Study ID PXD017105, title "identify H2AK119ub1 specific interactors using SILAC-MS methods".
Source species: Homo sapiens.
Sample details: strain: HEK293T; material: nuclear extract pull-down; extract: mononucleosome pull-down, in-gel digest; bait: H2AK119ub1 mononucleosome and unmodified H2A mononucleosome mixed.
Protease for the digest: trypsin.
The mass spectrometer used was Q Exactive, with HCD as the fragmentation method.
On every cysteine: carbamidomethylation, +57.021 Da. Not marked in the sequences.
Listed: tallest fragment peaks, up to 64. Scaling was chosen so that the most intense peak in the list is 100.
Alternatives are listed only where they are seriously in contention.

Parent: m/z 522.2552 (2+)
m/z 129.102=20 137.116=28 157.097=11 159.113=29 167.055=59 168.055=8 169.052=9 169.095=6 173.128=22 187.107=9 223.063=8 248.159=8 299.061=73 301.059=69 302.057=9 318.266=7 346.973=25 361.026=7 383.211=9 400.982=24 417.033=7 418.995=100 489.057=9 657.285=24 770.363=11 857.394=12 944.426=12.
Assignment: VSSLCNNNK(+8) (prob. 99%)
Formula: C34[13C]6H70N12[15N]2O16S
Theoretical neutral mass: 1042.4957 Da
Precursor error: +0.1 ppm
Backbone bonds with an ion: 5 of 8
From protein: ATPase family AAA domain-containing protein 5 (ATAD5, Q96QE3)
Protein positions: 552-560
Observed mass: 1042.496 Da
Stretches of unproven order: C5-N6, N7-K9
Annotation: 383.211 = y3 | 657.285 = y5 | 770.363 = y6 | 857.394 = y7 | 944.426 = y8 | 187.107 = b2 | 137.116 = y1-18 | 169.095 = b2-18 | 159.113 = a2